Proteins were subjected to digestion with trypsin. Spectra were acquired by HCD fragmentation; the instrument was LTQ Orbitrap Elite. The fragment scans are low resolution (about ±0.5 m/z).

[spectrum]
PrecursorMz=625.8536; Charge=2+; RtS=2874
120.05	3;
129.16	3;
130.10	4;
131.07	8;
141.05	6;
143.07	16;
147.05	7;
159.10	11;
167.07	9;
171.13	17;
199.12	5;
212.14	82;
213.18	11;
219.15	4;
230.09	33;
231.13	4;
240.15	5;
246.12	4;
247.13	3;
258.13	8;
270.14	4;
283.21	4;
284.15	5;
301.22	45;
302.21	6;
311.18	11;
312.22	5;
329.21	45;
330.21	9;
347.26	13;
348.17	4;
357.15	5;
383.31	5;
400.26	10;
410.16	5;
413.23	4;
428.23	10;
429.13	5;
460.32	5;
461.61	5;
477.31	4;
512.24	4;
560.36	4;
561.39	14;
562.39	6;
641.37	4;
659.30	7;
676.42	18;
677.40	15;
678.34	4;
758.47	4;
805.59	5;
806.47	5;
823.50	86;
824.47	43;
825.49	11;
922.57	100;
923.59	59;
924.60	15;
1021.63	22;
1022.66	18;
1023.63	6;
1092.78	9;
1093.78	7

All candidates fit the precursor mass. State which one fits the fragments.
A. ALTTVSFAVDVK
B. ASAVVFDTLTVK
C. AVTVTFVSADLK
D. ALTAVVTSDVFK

B, ASAVVFDTLTVK. How many b and y ions match? 5 for A, 15 for B, 3 for C and 2 for D.

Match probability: 99%
Explained peaks: y1 +K at 147.05 | y2 +V at 246.12 | y3 +T at 347.26 | y4 +L at 460.32 | y5 +T at 561.39 | y6 +D at 676.42 | y7 +F at 823.50 | y8 +V at 922.57 | y9 +V at 1021.63 | y10 +A at 1092.78 | b2 +AS at 159.10 | b3 +A at 230.09 | b4 +V at 329.21 | b5 +V at 428.23 | y1-H2O at 129.16 | y1-NH3 at 130.10 | y6-NH3 at 659.30 | y7-H2O at 805.59 | b2-H2O at 141.05 | b3-H2O at 212.14 | b4-H2O at 311.18 | a2 at 131.07 | a4 at 301.22 | a5 at 400.26 | imm. F at 120.05 | y5 M+1 at 562.39 | y7 M+1 at 824.47 | y8 M+1 at 923.59 | y10 M+1 at 1093.78